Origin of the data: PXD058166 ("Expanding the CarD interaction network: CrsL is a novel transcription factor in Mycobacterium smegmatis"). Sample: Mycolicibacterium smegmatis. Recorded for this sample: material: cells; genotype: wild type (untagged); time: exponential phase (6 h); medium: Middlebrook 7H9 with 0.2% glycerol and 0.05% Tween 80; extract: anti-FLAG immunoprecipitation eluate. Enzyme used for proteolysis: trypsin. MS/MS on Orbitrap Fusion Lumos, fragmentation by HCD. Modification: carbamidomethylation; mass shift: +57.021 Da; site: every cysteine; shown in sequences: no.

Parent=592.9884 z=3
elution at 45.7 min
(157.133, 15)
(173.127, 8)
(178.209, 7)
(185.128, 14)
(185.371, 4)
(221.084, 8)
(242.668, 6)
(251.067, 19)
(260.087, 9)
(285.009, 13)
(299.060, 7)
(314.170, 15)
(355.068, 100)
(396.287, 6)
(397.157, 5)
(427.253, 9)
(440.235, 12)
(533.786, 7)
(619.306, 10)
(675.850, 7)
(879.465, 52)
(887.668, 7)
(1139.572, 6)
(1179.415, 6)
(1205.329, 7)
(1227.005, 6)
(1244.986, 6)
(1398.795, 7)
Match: ALEILGDSVPDHLAAAGK [90%]
Modifications: none
Theoretical neutral mass: 1775.9418 Da
Mass error: +0.9 ppm
Share of listed intensity explained: 38%
From protein: Probable cell division protein WhiA (whiA, A0QWV9)
Protein positions: 249-266
Stretches of unproven order: A1-L2, G6-V9, P10-K18
Peak assignments: a2 at 157.13; b2 at 185.13; int. GDS at 260.09; b3 at 314.17; b4 at 427.25; y9++ at 440.24; y13++ at 619.31; y14++ at 675.85; y9 at 879.47